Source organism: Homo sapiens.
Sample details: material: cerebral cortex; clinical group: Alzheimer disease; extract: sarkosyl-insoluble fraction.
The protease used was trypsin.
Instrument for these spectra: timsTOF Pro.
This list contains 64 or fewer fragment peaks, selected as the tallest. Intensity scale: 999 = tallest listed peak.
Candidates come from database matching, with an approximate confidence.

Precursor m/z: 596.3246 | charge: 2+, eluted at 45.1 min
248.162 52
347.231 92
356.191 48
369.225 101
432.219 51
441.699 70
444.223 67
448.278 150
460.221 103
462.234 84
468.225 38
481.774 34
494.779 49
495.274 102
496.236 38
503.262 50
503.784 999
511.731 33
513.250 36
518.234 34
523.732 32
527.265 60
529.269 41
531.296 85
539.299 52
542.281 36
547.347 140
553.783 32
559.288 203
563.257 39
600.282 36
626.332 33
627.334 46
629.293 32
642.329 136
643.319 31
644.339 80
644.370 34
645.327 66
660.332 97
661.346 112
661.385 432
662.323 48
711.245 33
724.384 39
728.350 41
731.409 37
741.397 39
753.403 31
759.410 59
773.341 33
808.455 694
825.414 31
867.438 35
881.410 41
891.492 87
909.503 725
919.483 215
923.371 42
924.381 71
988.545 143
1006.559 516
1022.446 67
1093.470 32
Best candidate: GGAPTFNVTVTK
Probability correct: 99%
Chemical formula: C53H86N14O17
Precursor mass error: +4.3 ppm
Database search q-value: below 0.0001
Organism: Homo sapiens
Order not shown by the fragments: T11-K12
Assignments:
mz,ion
248.162,y2+
347.231,y3+
448.278,y4+
547.347,y5+
661.385,y6+
808.455,y7+
909.503,y8+
1006.559,y9+
503.784,y9++
539.299,y10++
644.370,y6-NH3+
891.492,y8-H2O+
988.545,y9-H2O+
494.779,y9-H2O++
495.274,y9-NH3++
559.288,y11-NH3++
513.250,b6-H2O+
460.221,int(PTFN)
462.234,int(TFNV)
660.332,int(PTFNVT)